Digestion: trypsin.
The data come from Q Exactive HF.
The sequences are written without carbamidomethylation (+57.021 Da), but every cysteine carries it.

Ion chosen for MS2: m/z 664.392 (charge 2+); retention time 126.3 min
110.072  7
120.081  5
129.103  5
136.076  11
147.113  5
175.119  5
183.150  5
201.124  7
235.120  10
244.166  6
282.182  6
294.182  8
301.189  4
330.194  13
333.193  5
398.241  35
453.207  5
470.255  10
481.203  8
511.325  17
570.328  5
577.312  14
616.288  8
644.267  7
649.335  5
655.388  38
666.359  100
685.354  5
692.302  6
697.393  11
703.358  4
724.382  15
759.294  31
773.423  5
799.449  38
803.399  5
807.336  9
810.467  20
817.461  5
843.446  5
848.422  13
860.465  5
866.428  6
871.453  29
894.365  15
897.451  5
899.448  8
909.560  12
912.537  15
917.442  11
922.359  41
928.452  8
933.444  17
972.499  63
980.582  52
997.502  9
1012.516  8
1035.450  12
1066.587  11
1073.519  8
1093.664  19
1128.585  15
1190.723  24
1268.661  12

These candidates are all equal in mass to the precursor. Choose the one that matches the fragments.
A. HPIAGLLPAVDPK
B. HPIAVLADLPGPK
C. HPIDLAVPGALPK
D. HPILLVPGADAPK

Select B (HPIAVLADLPGPK). The b and y ion matches total 6 for A, 12 for B, 6 for C and 6 for D.

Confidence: 99%
Peaks accounted for:
110.072: imm H
129.103: y1-18
147.113: y1
235.120: b2
244.166: y2
282.182: int. PIA
301.189: y3
330.194: b3-18
398.241: y4
511.325: y5
655.388: precursor-18^2
697.393: y7
799.449: b8-18
810.467: y8
817.461: b8
912.537: b9-18
980.582: y10
1093.664: y11
1190.723: y12